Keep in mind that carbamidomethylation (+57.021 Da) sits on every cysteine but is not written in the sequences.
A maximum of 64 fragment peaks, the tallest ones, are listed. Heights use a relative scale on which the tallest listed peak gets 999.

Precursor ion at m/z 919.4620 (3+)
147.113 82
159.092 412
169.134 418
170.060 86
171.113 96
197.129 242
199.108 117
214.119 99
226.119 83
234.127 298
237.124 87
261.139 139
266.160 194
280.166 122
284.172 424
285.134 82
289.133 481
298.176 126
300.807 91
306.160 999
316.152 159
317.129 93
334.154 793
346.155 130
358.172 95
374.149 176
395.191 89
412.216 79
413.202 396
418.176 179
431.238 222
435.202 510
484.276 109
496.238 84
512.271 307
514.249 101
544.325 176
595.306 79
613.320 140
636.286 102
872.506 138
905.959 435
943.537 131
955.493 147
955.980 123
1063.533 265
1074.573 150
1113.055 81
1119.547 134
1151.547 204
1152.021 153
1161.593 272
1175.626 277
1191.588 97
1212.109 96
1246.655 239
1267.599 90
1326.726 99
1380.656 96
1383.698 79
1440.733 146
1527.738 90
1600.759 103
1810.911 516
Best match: WFTPVSEVPLCGHATMASAAVLFHK 99%
Formula: C127H190N32O33S2
Monoisotopic mass: 2755.3614 Da
Matched intensity: 71%
Bonds covered: 18 of 24
Neutral mass: 2755.364 Da
Stretches of unproven order: W1-F2, S6-E7, P9-L10, S18-V21
Explained peaks:
a2: 306.160
b2: 334.154
y17: 1810.911
b3: 435.202
y17++: 905.959
y2: 284.172
PV-CO internal: 169.134
W immonium: 159.092
PVSE internal: 413.202
PVSEV internal: 512.271
y11: 1175.626
y22++: 1161.593
y20++: 1063.533
PV internal: 197.129
y12: 1246.655
y3: 431.238
y2-H2O: 266.160
y4: 544.325
VSE internal: 316.152
y10: 1074.573
y18++: 955.493
y14: 1440.733
b5-H2O: 613.320
y8: 872.506
y9: 943.537
TPV internal: 298.176
TPV-H2O internal: 280.166
TP internal: 199.108
y15: 1600.759
b4-H2O: 514.249
AV internal: 171.113
y23++: 1212.109
y1: 147.113
FH internal: 285.134
y21++: 1113.055
y13: 1383.698

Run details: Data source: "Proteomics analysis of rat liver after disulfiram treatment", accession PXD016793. Organism: Rattus norvegicus. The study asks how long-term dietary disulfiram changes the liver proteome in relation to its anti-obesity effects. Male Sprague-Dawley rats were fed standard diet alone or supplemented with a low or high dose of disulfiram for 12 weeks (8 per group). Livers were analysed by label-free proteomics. Recorded for this sample: strain: Sprague-Dawley; material: liver; treatment: disulfiram; dose: 100 mg/kg body weight; medium: standard diet; time: 12 weeks. Digestion: trypsin. Mass spectrometer: Q Exactive. Fragmentation method: HCD.